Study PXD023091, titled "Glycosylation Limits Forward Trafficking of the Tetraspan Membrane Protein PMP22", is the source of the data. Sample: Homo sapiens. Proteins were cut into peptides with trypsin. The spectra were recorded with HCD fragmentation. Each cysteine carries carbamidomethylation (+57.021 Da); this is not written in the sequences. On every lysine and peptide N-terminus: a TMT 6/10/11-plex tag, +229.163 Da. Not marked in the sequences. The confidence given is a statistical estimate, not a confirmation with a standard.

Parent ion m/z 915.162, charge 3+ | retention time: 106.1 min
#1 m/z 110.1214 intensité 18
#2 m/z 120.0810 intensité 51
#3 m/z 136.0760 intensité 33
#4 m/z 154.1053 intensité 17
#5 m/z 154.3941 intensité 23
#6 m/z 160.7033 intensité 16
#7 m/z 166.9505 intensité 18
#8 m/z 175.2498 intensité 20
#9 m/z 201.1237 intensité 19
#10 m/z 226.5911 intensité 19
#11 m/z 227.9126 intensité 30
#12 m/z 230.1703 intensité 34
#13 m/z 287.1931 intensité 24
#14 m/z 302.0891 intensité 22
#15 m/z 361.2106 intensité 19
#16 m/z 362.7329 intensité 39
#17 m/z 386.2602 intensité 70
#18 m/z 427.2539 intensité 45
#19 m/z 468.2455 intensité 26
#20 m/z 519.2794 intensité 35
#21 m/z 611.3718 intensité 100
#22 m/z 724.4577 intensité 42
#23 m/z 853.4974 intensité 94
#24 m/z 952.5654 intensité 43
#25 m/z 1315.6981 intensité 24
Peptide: GVPQIEVTFEIDVNGILRVTAED
Posterior probability: 90%
Elemental formula: C119[13C]4H200N29[15N]O40
Calculated monoisotopic mass: 2742.4643 Da
Share of listed intensity explained: 57%
Bond coverage: 6 of 22
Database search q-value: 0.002
Protein: Endoplasmic reticulum chaperone BiP (HSPA5, P11021)
Location: 493-515
Taxon: Homo sapiens
Cleavage: one end was not made by the enzyme
Interpreted peaks: b(1)+ = 287.1931, b(2)+ = 386.2602, b(4)+ = 611.3718, b(5)+ = 724.4577, b(6)+ = 853.4974, b(7)+ = 952.5654, int(VT) = 201.1237, int(PQIE) = 468.2455, F immonium = 120.0810, whole tag = 230.1703